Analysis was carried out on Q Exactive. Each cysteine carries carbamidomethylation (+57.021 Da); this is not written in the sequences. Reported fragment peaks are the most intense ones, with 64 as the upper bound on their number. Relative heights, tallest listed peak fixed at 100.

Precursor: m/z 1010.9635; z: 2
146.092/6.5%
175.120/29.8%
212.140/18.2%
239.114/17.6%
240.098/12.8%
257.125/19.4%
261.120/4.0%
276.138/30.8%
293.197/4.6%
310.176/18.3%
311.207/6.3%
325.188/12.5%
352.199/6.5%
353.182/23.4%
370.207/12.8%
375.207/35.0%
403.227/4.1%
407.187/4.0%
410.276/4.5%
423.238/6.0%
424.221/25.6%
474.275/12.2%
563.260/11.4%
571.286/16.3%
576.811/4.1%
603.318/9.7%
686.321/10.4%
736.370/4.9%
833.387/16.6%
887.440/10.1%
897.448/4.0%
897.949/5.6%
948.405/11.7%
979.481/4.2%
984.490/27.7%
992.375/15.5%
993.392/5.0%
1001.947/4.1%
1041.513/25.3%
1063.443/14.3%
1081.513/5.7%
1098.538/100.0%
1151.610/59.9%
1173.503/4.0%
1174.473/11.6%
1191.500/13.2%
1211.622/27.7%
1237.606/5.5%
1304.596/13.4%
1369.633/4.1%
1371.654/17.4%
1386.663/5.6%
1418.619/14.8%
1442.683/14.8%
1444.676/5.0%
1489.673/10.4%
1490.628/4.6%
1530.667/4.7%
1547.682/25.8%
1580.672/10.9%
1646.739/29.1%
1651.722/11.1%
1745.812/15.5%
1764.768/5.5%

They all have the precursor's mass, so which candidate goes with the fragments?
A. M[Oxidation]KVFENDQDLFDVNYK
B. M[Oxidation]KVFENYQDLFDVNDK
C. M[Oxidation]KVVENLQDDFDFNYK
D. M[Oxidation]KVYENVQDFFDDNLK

Choice C (M[Oxidation]KVVENLQDDFDFNYK). A count of matched b and y ions gives 7 for A, 4 for B, 17 for C and 4 for D.

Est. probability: 0.99
Fragment ions:
212.140 b2-CH4SO
276.138 b2
310.176 y2
311.207 b3-CH4SO
375.207 b3
407.187 y3-NH3
410.276 b4-CH4SO
424.221 y3
474.275 b4
571.286 y4
603.318 b5
686.321 y5
833.387 y6
948.405 y7
1063.443 y8
1173.503 y9-H2O
1174.473 y9-NH3
1191.500 y9
1304.596 y10
1386.663 b12-CH4SO
1418.619 y11
1530.667 y12-NH3
1547.682 y12
1646.739 y13
1745.812 y14